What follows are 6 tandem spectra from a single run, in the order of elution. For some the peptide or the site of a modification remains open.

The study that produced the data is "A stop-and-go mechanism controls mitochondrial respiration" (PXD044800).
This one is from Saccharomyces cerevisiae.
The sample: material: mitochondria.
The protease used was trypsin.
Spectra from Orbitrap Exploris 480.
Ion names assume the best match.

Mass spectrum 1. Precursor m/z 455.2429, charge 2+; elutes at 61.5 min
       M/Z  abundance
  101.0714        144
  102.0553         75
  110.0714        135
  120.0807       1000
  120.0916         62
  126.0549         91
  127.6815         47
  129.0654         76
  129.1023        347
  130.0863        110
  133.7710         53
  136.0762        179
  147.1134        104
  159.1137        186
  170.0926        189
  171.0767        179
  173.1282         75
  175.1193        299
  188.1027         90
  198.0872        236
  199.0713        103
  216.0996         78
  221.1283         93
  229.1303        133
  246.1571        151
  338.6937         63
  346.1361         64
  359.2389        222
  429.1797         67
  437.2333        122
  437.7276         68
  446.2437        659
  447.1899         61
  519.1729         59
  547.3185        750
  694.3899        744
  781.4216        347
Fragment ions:
y1 +R 175.12
y2 +A 246.16
y3 +I 359.24
y5 +TS 547.32
y6 +F 694.39
y7 +S 781.42
b2 +QS 216.10
y2-17 229.13
y6-18^2 338.69
b2-18 198.09
b2-17 199.07
b3-17 346.14
b4-17 447.19
a1 101.07
a2 188.10
p-18^2 446.24
immonium F 120.08
Candidate: QSFTSIAR
Match probability: 99%
Not ruled out: n/a
Modifications: none | Molecular formula: C39H64N12O13 | Mass error: -0.4 ppm | Bonds covered: 6 of 7 | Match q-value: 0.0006 | Protein match: Cytochrome b-c1 complex subunit 7, mitochondrial (QCR7, P00128) | Specificity: one end was not made by the enzyme

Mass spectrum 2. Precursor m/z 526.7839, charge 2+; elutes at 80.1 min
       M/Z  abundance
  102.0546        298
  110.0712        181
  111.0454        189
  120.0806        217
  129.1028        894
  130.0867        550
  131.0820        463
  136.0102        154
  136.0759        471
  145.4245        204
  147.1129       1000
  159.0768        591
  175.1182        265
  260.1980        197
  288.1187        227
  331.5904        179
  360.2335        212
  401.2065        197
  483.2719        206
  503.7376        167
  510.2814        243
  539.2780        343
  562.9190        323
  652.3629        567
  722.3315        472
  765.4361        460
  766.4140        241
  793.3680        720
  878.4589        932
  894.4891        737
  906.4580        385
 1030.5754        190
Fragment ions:
y1 +K 147.11
y2 +I 260.20
y5 +GE(+21.98)A 539.28
y6 +I 652.36
y7 +L 765.44
y8 +E 894.49
y9^2 +A 483.27
b2 +SA 159.08
b3 +E 288.12
b4 +L 401.21
b7 +IGE(+21.98) 722.33
b8 +A 793.37
b9 +I 906.46
y1-18 129.10
y1-17 130.09
a2 131.08
a9 878.46
immonium E 102.05
Candidate: SAELIGEAIK, carrying a sodium ion in place of a proton (+21.982 Da) at an undetermined site
Match probability: 90%
Not ruled out: n/a
Protein match: Prohibitin-2 (PHB2, P50085)

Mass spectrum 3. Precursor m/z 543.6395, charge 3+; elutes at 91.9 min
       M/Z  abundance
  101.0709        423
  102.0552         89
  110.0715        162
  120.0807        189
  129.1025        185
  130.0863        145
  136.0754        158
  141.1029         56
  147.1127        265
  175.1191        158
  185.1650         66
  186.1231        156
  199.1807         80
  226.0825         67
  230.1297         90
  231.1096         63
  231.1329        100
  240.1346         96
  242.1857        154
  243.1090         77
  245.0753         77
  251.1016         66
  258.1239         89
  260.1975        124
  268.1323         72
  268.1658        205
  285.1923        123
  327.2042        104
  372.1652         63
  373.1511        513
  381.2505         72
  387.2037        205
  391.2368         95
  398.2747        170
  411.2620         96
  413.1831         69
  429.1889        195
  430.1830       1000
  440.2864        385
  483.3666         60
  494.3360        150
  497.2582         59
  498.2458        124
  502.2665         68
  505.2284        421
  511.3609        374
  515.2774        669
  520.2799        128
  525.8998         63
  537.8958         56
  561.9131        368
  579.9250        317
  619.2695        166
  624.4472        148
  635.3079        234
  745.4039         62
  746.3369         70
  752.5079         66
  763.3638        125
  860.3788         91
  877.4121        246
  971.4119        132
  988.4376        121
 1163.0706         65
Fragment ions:
y1 +K 147.11
y2 +L 260.20
y3 +M 391.24
y4 +E 520.28
y5 +D 635.31
y6 +Q 763.36
y7 +N 877.41
b2 +VK(+57.02) 285.19
b3 +L 398.27
b4 +L 511.36
b5 +I 624.45
b6 +Q 752.51
y1-18 129.10
y1-17 130.09
y2-18 242.19
y4-18 502.27
y6-17 746.34
y7-17 860.38
y8-17 988.44
b2-17 268.17
b3-17 381.25
b4-17 494.34
a4 483.37
immonium Q 101.07
immonium E 102.06
Candidate: VK(+57.02)LLIQNQDEMLK
Match probability: 50%
Not ruled out: (+57.02)-VKLLIQNQDEMLK 10%; (+57.02)-VKILIQNQDEMIK 10%

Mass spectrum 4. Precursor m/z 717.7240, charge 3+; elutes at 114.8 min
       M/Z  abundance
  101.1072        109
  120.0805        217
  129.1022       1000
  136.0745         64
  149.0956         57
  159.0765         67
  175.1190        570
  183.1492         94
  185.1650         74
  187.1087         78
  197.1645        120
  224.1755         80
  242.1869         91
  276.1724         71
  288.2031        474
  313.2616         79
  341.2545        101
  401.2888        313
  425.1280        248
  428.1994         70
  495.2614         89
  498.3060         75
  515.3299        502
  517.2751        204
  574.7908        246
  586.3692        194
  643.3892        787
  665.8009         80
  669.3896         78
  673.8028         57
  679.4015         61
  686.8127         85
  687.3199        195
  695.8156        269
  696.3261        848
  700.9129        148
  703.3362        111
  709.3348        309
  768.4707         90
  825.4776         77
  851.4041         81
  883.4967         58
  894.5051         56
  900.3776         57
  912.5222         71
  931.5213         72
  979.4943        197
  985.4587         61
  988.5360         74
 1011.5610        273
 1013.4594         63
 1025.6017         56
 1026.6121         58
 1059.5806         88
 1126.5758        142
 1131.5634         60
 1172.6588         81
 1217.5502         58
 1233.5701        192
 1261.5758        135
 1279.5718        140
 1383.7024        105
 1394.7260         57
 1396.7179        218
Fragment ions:
y1 +R 175.12
y2 +L 288.20
y3 +I 401.29
y4 +N 515.33
y5 +A 586.37
y6 +G 643.39
y8 +GC(+47.98) 851.40
y9 +K 979.49
y10 +F 1126.58
y13 +GSL 1383.70
b2 +KI 242.19
b3 +V 341.25
b7 669.39
b8 +V 768.47
b9 +G 825.48
b10 +S 912.52
b11 +L 1025.60
b12 +F 1172.66
b14^2 +KG 679.40
y4-17 498.31
b2-18 224.18
b10-18 894.51
a1 101.11
a3 313.26
internal FK 276.17
immonium F 120.08
b11 isotope 1026.61
Candidate: KIVAAEGVGSLFKGC(+47.98)GANILR
Match probability: 90%
Not ruled out: n/a
Modifications: trioxidation on C15 | Molecular formula: C93H159N27O29S | Mass error: -0.7 ppm | Bonds covered: 16 of 20 | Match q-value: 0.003 | Protein match: ADP,ATP carrier protein 2 (PET9, P18239)

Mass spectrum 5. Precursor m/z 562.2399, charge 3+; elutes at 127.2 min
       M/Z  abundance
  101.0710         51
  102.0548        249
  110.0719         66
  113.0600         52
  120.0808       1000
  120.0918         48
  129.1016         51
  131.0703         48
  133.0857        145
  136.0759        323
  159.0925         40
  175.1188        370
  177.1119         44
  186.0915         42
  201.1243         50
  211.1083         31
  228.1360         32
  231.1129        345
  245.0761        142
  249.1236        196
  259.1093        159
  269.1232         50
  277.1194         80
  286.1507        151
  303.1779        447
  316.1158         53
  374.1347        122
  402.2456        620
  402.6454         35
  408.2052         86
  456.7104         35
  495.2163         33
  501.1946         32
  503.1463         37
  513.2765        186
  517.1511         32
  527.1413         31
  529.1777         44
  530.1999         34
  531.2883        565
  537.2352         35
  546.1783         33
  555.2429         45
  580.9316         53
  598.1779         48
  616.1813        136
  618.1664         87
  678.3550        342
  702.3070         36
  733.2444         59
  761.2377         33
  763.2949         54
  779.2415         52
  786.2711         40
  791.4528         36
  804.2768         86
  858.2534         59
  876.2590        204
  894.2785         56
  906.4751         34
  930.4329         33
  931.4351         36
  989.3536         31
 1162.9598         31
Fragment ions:
y1 +R 175.12
y2 +Q 303.18
y3 +V 402.25
y4 +E 531.29
y5 +F 678.36
y6 +L 791.45
y7 +D 906.48
b2 +EF 277.12
b5 +DE(+23.96)A 616.18
b6 +Y 779.24
b7 +D 894.28
y2-17 286.15
y4-18 513.28
b2-18 259.11
b3-18 374.13
b4-18 527.14
b5-18 598.18
b6-18 761.24
b7-18 876.26
b8-18 989.35
a1 102.05
a2 249.12
internal VQ 228.14
immonium Q 101.07
immonium F 120.08
immonium Y 136.08
Candidate: EFDEAYDLFEVQR with an aluminium ion in place of three protons (+23.958 Da); the site is not settled
Match probability: 90%
Not ruled out: n/a
Protein match: Cytochrome c oxidase subunit 6, mitochondrial (COX6, P00427)

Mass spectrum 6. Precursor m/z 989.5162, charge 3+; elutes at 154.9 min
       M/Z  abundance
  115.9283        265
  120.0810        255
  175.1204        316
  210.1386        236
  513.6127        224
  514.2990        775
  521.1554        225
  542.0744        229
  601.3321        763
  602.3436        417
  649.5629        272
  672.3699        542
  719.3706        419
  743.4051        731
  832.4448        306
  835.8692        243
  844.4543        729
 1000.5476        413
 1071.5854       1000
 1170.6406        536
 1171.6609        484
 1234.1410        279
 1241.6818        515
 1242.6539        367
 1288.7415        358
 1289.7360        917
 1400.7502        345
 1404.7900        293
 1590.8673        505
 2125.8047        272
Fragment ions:
y1 +R 175.12
y4 +PIE 514.30
y5 +S 601.33
y6 +A 672.37
y7 +A 743.41
y8 +T 844.45
y9 +K(+27.99) 1000.55
y10 +A 1071.59
y11 +V 1170.64
y12 +A 1241.68
b6 719.37
b7 +I 832.44
immonium F 120.08
Candidate: KESNFLIDFLM(+15.99)GGVSAAVAK(+27.99)TAASPIER
Match probability: 40%
Not ruled out: n/a